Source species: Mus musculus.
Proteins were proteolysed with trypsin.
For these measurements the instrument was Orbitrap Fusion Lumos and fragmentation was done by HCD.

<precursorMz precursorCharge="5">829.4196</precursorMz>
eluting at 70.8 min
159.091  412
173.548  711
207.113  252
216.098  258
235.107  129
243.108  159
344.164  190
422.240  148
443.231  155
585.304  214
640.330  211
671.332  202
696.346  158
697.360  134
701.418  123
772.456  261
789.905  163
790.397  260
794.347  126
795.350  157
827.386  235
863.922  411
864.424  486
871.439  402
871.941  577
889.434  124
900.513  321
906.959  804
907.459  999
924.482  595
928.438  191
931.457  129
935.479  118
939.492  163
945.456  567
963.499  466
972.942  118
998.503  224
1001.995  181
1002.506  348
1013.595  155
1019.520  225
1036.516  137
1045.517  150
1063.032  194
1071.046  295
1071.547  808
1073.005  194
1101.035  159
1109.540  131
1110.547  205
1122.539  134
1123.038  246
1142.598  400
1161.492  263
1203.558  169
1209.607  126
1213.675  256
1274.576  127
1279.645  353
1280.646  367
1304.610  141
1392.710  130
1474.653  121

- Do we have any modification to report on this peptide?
  No, nothing to report.

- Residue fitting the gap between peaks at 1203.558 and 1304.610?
  Subtraction gives 101.052, which matches the residue mass of threonine (T) (101.048).

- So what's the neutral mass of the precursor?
  Neutral mass: 4142.062 Da; formula: (m/z − 1.00728) × 5.

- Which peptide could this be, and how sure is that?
  1. AYPHNLMTFQTKFFYISQLAYWLHAFPELYFQK (confidence 0.99)

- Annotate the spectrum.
  y(7)-NH3: 907.459
y(8): 1071.547
y(14)++: 906.959
y(7): 924.482
y(13)++ 13C: 871.941
b(15)++: 945.456
b(14)++ 13C: 864.424
y(15)++: 963.499
immonium W: 159.091
b(14)++: 863.922
y(13)++: 871.439
y(9): 1142.598
y(10) 13C: 1280.646
y(10): 1279.645
b(16)++ 13C: 1002.506
y(17)++: 1071.046
b(13)++: 790.397
internal SQ: 216.098
a(2): 207.113
b(7): 827.386
y(4): 585.304
y(10)++: 640.330
b(8): 928.438
b(16)++: 1001.995
b(10): 1203.558
y(12)++: 789.905
b(18)-NH3++: 1101.035
b(6): 696.346
b(17)++: 1045.517
y(3): 422.240
b(11): 1304.610
b(17)-H2O++: 1036.516
b(18)++: 1109.540
b(2): 235.107

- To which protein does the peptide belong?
  Translocating chain-associated membrane protein 1 (Tram1, Q91V04), residues 155 to 187.

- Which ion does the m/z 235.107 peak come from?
  m/z 235.107 is labelled b(2), which refers to the first 2 residues (AY), charge 1+.